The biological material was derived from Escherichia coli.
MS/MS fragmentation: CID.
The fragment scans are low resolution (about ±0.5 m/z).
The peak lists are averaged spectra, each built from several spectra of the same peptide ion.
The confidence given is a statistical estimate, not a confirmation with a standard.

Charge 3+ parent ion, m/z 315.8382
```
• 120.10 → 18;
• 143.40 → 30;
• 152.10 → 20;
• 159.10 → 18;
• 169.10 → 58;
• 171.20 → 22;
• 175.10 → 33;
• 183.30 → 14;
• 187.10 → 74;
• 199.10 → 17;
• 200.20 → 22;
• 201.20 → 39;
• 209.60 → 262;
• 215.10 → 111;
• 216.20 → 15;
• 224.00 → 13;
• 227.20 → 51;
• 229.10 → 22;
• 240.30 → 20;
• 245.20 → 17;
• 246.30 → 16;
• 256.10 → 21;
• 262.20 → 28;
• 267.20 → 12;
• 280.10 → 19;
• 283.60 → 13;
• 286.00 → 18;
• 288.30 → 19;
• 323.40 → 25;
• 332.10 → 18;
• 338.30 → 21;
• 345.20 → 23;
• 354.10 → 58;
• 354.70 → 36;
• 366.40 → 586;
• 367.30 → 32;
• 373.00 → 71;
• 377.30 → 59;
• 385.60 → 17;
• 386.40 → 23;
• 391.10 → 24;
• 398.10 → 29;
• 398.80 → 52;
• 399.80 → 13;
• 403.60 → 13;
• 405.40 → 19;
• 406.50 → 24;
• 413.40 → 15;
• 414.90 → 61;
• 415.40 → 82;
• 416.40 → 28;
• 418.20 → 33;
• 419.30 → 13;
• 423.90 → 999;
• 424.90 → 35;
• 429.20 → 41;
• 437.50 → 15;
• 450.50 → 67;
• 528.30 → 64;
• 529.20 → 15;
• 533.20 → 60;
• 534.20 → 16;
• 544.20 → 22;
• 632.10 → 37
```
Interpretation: VDVVDDKR, probability 99%
Modifications: none
Elemental formula: C39H68N12O15
Share of listed intensity explained: 62%
Bond coverage: 5 of 7
Residues the ladder does not order: D6-K7
Labelled peaks: y7^2 = 423.90, y6^2 = 366.40, y3^2 = 209.60, b2 = 215.10, y7-17^2 = 415.40, a2 = 187.10, b5 = 528.30, y4 = 533.20, y1 = 175.10, y3 = 418.20, y4 13C = 534.20, b5 13C = 529.20, y3 13C = 419.30